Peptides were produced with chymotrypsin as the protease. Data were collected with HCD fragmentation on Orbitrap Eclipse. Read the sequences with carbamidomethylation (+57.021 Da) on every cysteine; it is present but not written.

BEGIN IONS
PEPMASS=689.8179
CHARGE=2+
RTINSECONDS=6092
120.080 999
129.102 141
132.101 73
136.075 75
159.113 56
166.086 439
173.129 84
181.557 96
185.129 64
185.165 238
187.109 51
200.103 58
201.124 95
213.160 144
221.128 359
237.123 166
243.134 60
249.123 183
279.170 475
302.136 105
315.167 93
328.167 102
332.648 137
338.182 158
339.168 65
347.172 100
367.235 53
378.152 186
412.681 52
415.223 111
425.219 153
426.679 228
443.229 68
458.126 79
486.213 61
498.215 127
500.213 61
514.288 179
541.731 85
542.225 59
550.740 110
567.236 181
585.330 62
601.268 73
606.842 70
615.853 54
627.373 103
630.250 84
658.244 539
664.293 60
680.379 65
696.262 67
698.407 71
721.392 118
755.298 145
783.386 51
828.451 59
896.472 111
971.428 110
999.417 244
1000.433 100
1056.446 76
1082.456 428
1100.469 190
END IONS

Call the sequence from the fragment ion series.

Precursor (2+) at m/z 689.8179: neutral mass 1377.621 Da.

Reading from the C-terminal end, the y series starts at water plus a proton (19.018):
y1 132.101: +113.083 = L/I
y2 279.170: +147.069 = F
y ion 721.392: +442.222 = a gap that this step does not resolve
How far from the last y ion to MH+? 657.24 = a gap that this step does not resolve

b series, read from the N-terminus, beginning at a proton (1.007):
b2 201.124: +200.117 = a gap that may be L/I + S, or T + V (this step gives no order)
b3 338.182: +137.058 = H
b4 498.215: +160.033 = C(+57.02)
b5 658.244: +160.029 = C(+57.02)
b6 755.298: +97.054 = P
b8 999.417: +244.119 = a gap that may be F + P, or L/I + M (this step gives no order)
b9 1100.469: +101.052 = T
Subtracting water and the last b ion from MH+: 260.15 = a gap that may be F + L/I (this step gives no order)

Partial sequence: <200.117>HCCP<244.119>TFL. Read L as L or I.

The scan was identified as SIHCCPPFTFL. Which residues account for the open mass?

200.117: SI, 200.116 by calculation
244.119: PF, 244.121 by calculation
The peptide's calculated mass is 1377.621 Da.

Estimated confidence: 99%
Peaks accounted for:
imm F 120.080
y(1) 132.101
a(2) 173.129
b(2) 201.124
int(FT-CO) 221.128
int(FT) 249.123
y(2) 279.170
b(3) 338.182
b(6)²⁺ 378.152
b(7)²⁺ 426.679
int(PPFT) 443.229
int(HCC) 458.126
b(4) 498.215
b(8)²⁺ 500.213
b(9)-H2O²⁺ 541.731
b(9)²⁺ 550.740
a(5) 630.250
b(5) 658.244
y(6) 721.392
b(6) 755.298
a(8) 971.428
b(8) 999.417
b(9)-H2O 1082.456
b(9) 1100.469